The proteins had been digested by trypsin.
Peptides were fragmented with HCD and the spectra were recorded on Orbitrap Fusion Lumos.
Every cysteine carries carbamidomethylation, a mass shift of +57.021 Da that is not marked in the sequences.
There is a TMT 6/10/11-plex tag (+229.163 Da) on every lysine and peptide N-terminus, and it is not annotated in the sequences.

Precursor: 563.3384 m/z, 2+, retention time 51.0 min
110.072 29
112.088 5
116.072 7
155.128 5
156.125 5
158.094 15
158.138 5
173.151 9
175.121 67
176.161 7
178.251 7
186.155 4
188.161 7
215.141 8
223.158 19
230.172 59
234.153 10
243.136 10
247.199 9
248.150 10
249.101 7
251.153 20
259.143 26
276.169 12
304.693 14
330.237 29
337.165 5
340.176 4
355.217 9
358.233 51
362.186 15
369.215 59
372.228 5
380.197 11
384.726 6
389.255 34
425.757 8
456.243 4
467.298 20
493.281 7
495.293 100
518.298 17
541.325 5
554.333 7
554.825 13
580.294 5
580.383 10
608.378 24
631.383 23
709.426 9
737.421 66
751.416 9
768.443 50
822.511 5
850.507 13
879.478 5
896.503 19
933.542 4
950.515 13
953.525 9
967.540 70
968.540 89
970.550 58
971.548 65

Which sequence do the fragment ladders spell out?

The precursor, m/z 563.3384 with charge state 2+, has neutral mass 1124.662 Da.

The y series goes from the C-terminus, and its starting value is water plus a proton (19.018):
y1 175.121: +156.103 = R
y2 276.169: +101.048 = T
y3 389.255: +113.086 = L/I
y4 518.298: +129.043 = E
y5 631.383: +113.085 = L/I
y6 768.443: +137.060 = H
From the end of the y ladder to the whole peptide (MH+): 357.23 = Q with the terminal +229.16

b series, read from the N-terminus, beginning at a proton (1.007):
b1 358.233: +357.226 = Q with the terminal +229.16
b2 495.293: +137.060 = H
b3 608.378: +113.085 = L/I
b4 737.421: +129.043 = E
b5 850.507: +113.086 = L/I
How far from the last b ion to MH+ minus water? 257.15 = a gap, perhaps R + T

Peptide: QHIEITR | calculated mass: 1124.650 Da. Note that the steps do not separate L from I.

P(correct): 0.99
Fragment matches: b2 495.293, y1 175.121, b4 737.421, cleaved tag 230.172, b4²⁺ 369.215, b1 358.233, y6 768.443, y3 389.255, a1 330.237, imm(H) 110.072, y2-NH3 259.143, b3 608.378, y5 631.383, int(HI) 251.153, a2 467.298, int(HI-CO) 223.158, y4 518.298, y1-NH3 158.094, int(HIE-H2O) 362.186, b5 850.507, parent-NH3²⁺ 554.825, y2 276.169, int(HIE) 380.197, int(IE) 243.136, a3 580.383, y6-NH3 751.416, a4 709.426, int(IT) 215.141, b5²⁺ 425.757, int(HIEI) 493.281, parent-H2O²⁺ 554.333, y6²⁺ 384.726, a5 822.511, imm(R-NH3) 112.088, y3-NH3 372.228, b6-H2O 933.542